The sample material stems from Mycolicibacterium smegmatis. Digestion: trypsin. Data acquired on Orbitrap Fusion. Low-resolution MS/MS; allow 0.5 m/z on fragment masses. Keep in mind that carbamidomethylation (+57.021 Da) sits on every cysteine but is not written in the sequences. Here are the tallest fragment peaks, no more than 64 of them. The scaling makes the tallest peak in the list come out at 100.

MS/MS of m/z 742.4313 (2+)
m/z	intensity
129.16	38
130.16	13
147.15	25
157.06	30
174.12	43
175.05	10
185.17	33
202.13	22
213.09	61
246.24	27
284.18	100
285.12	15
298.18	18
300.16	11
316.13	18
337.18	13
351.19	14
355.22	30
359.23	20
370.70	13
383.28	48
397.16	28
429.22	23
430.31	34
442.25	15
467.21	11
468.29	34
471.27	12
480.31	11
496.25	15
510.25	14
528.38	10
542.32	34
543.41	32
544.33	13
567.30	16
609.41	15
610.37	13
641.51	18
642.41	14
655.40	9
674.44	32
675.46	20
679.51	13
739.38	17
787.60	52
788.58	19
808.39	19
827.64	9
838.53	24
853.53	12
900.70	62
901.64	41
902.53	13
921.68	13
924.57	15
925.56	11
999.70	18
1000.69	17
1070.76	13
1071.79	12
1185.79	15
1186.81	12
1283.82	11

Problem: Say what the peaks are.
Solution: 147.15 (y1), 246.24 (y2), 359.23 (y3), 430.31 (y4), 674.44 (y6), 787.60 (y7), 900.70 (y8), 999.70 (y9), 1070.76 (y10), 1185.79 (y11), 202.13 (b2), 129.16 (y1-H2O), 185.17 (b2-NH3), 397.16 (b4-NH3), 467.21 (b5-H2O), 468.29 (b5-NH3), 567.30 (b6-NH3), 924.57 (b9-NH3), 174.12 (a2), 788.58 (y7 isotope), 901.64 (y8 isotope), 925.56 (b9-NH3 isotope), 1186.81 (y11 isotope)

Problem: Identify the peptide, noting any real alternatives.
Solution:
1. NSPDAVLLMLAIVK - 99%

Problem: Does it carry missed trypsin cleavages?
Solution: Zero.

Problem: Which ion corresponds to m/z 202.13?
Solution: The peak at m/z 202.13 is assigned to b2, which represents the first 2 residues (NS), charge 1+.

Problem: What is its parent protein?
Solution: Fatty-acid-CoA ligase FadD6 (fadD6, I7GER0), residues 105 to 118.